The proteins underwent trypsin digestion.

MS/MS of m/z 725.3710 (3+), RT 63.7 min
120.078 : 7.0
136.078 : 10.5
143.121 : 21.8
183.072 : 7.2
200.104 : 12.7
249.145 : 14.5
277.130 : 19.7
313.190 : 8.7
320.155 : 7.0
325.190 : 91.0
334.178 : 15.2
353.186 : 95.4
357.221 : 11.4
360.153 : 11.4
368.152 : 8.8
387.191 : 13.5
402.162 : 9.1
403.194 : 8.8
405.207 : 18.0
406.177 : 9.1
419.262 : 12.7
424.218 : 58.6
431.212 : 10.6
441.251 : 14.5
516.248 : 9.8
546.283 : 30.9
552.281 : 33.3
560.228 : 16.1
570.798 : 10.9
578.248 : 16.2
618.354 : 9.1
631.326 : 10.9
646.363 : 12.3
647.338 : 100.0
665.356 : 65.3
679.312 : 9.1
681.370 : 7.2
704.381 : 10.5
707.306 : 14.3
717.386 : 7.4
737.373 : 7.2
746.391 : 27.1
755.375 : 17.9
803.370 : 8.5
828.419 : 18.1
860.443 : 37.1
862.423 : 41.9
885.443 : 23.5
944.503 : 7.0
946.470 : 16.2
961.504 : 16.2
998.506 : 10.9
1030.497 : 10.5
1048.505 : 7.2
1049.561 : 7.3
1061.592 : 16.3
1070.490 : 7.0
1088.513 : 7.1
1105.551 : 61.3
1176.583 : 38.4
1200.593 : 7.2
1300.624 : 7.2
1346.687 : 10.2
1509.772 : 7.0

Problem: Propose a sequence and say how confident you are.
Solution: [Gln->pyro-Glu]-QAGIAQLYGIAGSTNVTGDQVK
P(correct): 99%

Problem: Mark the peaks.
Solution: 136.08 = imm. Y, 200.10 = int(AQ), 334.18 = int(LYG), 353.19 = b4, 360.15 = int(GSTN), 402.16 = int(TGDQ), 424.22 = b5, 516.25 = y10-NH3++, 546.28 = y5, 552.28 = b6, 647.34 = y6, 665.36 = b7, 746.39 = y7, 755.38 = y15++, 828.42 = b8, 860.44 = y8, 885.44 = b9, 961.50 = y9, 1030.50 = y10-H2O, 1088.51 = y11-NH3, 1105.55 = y11, 1176.58 = y12, 1346.69 = y14, 1509.77 = y15

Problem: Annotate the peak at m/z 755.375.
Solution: Peak m/z 755.375 -> y15++: the last 15 residues (YGIAGSTNVTGDQVK), charge 2+.

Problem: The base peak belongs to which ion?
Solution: You are looking at y6 at m/z 647.338, which corresponds to the last 6 residues (TGDQVK), charge 1+.

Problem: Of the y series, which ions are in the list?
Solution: y5, y6, y7, y8, y9, y11, y12, y14 and y15.